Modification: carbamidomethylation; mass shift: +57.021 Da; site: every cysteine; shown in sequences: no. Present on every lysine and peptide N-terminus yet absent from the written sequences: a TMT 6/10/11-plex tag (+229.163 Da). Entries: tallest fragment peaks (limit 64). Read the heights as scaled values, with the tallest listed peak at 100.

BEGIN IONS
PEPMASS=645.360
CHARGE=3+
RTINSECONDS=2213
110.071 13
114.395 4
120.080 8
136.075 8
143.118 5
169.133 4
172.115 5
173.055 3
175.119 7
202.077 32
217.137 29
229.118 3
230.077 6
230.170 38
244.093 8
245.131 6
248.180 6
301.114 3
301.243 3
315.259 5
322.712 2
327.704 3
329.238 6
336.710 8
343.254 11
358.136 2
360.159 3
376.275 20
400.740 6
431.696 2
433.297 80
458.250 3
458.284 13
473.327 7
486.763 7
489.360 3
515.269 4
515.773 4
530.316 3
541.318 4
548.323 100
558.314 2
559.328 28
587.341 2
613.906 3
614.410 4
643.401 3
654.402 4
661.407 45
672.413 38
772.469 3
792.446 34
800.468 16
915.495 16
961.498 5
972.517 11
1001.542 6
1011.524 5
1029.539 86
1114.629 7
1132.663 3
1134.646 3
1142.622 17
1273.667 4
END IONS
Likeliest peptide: IDTLQDGGIMIN[Deamidated]GK [0.99]
Calculated monoisotopic mass: 1933.0596 Da
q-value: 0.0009
Neutral mass: 1933.058 Da
Order not fixed by the main ion series: none
Annotation:
376.275	y1
433.297	y2
548.323	y3
661.407	y4
792.446	y5
343.254	b1
458.284	b2
559.328	b3
672.413	b4
800.468	b5
915.495	b6
972.517	b7
1029.539	b8
1142.622	b9
1273.667	b10
530.316	y3-H2O
643.401	y4-H2O
541.318	b3-H2O
654.402	b4-H2O
1011.524	b8-H2O
315.259	a1
1001.542	a8
1114.629	a9
173.055	internal-DG
217.137	internal-IM-CO
229.118	internal-IN[Deamidated]
230.077	internal-DGG
244.093	internal-QD
245.131	internal-IM
301.114	internal-QDG
358.136	internal-QDGG
360.159	internal-MIN[Deamidated]
230.170	cleaved tag

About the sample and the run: The biological material was derived from Chryseobacterium sp. P567. Sample conditions: strain: WX1; material: cells; time: 24 h; medium: doxycycline degradation medium. The peptides result from digestion with trypsin. Spectra were acquired by HCD fragmentation; the instrument was Orbitrap Exploris 480.